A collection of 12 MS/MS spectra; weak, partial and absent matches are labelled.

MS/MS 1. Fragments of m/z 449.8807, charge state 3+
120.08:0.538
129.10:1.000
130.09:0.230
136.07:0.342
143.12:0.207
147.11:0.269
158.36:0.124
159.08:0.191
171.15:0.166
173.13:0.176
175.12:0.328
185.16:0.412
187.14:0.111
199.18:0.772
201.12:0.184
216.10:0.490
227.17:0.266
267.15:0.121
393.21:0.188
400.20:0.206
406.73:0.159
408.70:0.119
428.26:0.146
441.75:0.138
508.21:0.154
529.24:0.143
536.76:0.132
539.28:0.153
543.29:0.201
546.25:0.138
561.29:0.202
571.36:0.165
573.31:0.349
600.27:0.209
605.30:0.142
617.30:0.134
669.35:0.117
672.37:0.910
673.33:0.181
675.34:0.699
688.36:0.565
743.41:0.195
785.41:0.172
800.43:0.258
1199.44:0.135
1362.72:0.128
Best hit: no peptide assigned

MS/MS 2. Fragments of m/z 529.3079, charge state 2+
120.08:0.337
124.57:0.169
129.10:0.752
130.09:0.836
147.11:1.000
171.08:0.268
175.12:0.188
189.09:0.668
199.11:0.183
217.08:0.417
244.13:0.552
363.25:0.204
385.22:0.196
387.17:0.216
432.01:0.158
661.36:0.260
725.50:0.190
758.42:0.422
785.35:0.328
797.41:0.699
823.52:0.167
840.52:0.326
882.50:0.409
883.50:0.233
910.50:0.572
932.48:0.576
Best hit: unknown

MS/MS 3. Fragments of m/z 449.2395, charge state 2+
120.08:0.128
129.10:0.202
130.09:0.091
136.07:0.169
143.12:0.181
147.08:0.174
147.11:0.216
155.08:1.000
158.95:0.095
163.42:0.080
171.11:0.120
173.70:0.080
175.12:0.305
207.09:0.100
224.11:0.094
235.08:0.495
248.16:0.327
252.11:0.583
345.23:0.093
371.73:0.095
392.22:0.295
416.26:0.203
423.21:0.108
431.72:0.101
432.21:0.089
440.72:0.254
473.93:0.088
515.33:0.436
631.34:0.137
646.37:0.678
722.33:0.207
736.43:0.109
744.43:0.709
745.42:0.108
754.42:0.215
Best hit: NHMVAAVR
Confidence: 95%
Identified fragments:
* 143.12 = internal VA-CO
* 171.11 = internal VA
* 175.12 = y1
* 224.11 = a2
* 235.08 = b2-NH3
* 252.11 = b2
* 345.23 = y3
* 392.22 = y7++
* 416.26 = y4
* 440.72 = p-NH3++
* 515.33 = y5
* 646.37 = y6

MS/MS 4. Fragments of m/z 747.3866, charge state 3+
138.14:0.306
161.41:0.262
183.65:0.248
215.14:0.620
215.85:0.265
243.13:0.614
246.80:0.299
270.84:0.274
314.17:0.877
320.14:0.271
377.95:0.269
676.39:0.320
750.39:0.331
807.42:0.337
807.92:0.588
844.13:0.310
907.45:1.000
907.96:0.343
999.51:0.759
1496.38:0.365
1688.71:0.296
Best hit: not identified

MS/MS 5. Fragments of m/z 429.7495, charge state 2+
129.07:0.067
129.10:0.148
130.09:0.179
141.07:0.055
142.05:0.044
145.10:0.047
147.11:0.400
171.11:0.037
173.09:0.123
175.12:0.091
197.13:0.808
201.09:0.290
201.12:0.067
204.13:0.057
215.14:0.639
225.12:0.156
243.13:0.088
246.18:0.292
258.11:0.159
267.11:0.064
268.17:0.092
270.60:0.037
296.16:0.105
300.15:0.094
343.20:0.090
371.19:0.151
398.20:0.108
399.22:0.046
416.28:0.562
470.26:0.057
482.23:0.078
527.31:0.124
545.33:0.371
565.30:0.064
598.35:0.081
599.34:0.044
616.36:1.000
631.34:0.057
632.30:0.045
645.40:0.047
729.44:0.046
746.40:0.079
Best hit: ELAEGLVK
Confidence: 98%
Identified fragments:
* 129.10 = y1-H2O
* 130.09 = y1-NH3
* 147.11 = y1
* 171.11 = internal GL
* 173.09 = internal AE-CO
* 201.09 = internal AE
* 215.14 = a2
* 225.12 = b2-H2O
* 243.13 = b2
* 246.18 = y2
* 258.11 = internal AEG
* 296.16 = b3-H2O
* 300.15 = internal EGL
* 371.19 = internal LAEG
* 399.22 = internal EGLV
* 416.28 = y4
* 482.23 = b5-H2O
* 527.31 = y5-H2O
* 545.33 = y5
* 598.35 = y6-H2O
* 599.34 = y6-NH3
* 616.36 = y6
* 729.44 = y7

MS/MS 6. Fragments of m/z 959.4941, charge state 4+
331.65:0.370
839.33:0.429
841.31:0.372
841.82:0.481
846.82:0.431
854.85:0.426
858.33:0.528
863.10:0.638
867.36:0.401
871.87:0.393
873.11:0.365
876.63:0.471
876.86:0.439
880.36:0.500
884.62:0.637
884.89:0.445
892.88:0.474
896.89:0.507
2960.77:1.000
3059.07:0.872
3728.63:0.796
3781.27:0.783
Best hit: none found

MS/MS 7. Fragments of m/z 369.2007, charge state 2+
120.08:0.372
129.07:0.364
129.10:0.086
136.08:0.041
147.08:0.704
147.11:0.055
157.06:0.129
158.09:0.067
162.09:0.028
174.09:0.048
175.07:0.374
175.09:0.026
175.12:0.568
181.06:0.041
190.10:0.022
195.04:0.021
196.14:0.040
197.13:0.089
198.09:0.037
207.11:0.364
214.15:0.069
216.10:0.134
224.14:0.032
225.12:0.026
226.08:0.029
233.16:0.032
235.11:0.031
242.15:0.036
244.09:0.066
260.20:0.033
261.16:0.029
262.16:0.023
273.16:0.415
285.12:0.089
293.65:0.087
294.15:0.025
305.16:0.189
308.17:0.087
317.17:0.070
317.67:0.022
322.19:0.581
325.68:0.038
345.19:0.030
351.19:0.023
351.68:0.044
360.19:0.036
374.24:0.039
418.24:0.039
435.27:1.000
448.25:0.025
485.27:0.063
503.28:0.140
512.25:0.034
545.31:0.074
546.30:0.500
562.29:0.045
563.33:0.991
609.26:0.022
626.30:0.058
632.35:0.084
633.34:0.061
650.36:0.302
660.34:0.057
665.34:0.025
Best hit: unassigned

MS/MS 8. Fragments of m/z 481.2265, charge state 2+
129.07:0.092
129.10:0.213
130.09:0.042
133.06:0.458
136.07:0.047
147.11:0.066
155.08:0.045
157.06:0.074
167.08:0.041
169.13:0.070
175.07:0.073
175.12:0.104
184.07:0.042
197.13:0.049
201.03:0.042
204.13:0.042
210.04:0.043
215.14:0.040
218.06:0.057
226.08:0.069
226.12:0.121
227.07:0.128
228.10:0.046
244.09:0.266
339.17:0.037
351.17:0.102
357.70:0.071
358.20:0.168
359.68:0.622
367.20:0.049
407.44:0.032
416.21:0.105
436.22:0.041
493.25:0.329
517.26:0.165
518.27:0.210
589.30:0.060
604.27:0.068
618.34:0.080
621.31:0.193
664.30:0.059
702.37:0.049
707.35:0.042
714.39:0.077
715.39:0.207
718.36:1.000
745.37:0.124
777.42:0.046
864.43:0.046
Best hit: DQPQGGGFR
Confidence: 90%
Identified fragments:
* 175.12 = y1
* 226.08 = b2-H2O
* 226.12 = internal QP
* 227.07 = b2-NH3
* 244.09 = b2
* 351.17 = y7-NH3++
* 359.68 = y7++
* 493.25 = y5
* 604.27 = y6-NH3
* 621.31 = y6
* 718.36 = y7

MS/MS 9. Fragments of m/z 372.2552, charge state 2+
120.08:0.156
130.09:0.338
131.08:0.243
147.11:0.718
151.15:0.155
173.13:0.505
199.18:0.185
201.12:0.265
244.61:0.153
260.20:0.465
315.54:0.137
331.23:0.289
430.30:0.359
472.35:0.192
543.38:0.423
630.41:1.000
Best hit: LSIVALK
Confidence: 98%
Identified fragments:
* 130.09 = y1-NH3
* 147.11 = y1
* 173.13 = a2
* 201.12 = b2
* 260.20 = y2
* 331.23 = y3
* 430.30 = y4
* 543.38 = y5
* 630.41 = y6

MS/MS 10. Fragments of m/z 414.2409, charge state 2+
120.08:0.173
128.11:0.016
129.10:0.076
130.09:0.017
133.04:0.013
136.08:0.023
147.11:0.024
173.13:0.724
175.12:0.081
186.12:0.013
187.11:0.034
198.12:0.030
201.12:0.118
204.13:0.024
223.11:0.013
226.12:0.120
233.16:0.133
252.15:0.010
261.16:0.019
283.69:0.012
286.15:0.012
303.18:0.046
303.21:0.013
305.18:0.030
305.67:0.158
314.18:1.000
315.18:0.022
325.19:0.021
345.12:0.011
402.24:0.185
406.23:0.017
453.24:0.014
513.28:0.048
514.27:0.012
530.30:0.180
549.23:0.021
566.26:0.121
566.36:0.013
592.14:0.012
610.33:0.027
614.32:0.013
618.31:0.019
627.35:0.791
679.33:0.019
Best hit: SLPQVQR
Confidence: 90%
Identified fragments:
* 173.13 = a2
* 175.12 = y1
* 198.12 = internal PQ-CO
* 201.12 = b2
* 226.12 = internal PQ
* 286.15 = y2-NH3
* 303.18 = y2
* 305.67 = y5-NH3++
* 314.18 = y5++
* 325.19 = internal PQV
* 402.24 = y3
* 453.24 = internal PQVQ
* 513.28 = y4-NH3
* 530.30 = y4
* 610.33 = y5-NH3
* 627.35 = y5

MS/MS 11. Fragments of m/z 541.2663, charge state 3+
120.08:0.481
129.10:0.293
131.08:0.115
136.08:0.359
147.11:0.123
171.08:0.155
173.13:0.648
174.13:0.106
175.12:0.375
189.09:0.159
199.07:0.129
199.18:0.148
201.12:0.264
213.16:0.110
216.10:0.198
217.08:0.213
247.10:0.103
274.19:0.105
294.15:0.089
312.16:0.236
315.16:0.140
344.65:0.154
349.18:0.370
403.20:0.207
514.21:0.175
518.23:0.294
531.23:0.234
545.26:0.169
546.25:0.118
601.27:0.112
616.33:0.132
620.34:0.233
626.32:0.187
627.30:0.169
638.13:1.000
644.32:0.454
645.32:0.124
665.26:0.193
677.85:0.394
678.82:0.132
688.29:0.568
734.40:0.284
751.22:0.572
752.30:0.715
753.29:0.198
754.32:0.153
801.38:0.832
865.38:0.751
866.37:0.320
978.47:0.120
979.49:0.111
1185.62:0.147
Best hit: no confident match

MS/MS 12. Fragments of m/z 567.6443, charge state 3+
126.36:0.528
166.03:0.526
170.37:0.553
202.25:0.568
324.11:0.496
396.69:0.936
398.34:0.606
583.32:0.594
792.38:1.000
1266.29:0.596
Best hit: TLIKPTSPAPSSSSTAR
Confidence: 55%
Identified fragments:
* 396.69 = y8++
* 792.38 = y8

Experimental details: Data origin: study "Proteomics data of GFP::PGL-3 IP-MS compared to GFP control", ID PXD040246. Sample organism: Caenorhabditis elegans. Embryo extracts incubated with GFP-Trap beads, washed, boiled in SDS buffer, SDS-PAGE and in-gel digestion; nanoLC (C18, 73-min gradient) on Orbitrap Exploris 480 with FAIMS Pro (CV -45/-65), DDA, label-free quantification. The sample: material: embryos; treatment: heat stress (26 °C); extract: GFP-Trap immunoprecipitation. Proteolysis was carried out with trypsin. Instrument and fragmentation method: Orbitrap Exploris 480, HCD.